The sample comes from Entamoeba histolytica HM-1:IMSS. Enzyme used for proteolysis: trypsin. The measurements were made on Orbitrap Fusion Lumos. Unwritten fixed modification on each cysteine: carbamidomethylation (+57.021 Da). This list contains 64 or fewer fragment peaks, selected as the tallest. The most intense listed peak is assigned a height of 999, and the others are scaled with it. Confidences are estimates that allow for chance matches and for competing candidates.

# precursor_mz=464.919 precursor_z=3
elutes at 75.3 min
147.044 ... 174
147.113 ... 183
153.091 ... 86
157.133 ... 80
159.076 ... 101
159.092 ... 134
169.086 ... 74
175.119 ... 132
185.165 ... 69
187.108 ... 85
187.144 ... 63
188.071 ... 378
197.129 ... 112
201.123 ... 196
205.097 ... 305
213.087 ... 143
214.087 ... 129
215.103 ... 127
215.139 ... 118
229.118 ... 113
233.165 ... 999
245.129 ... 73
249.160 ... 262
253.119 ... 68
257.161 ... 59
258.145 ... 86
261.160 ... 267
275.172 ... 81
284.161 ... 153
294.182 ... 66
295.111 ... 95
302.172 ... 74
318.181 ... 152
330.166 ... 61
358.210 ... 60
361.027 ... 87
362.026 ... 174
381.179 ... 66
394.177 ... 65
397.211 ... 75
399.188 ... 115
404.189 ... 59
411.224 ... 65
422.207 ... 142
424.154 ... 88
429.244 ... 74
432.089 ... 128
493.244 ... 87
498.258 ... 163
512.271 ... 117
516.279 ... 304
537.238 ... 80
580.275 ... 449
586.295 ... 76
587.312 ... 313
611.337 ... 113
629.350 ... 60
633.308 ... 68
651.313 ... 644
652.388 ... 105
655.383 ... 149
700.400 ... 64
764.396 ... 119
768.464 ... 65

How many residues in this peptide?
It contains 13 residues.

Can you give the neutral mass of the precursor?
A neutral mass of 1391.735 Da follows from (m/z − 1.00728) × 3.

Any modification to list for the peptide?
Yes, the following: oxidation on M11.

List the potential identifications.
VDLTSLLASAM[Oxidation]QK
P(correct): 99%
Competing matches: none found

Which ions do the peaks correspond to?
147.113 = y1, 275.172 = y2, 422.207 = y3, 493.244 = y4, 580.275 = y5, 651.313 = y6, 764.396 = y7, 215.103 = b2, 629.350 = b6, 257.161 = y2-H2O, 258.145 = y2-NH3, 358.210 = y3-CH4SO, 429.244 = y4-CH4SO, 516.279 = y5-CH4SO, 587.312 = y6-CH4SO, 633.308 = y6-H2O, 700.400 = y7-CH4SO, 411.224 = b4-H2O, 498.258 = b5-H2O, 611.337 = b6-H2O, 187.108 = a2, 284.161 = internal LTS-H2O, 302.172 = internal LTS, 330.166 = internal DLT

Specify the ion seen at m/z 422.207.
The ion y3 gives the peak at m/z 422.207; it corresponds to the last 3 residues (MQK), charge 1+.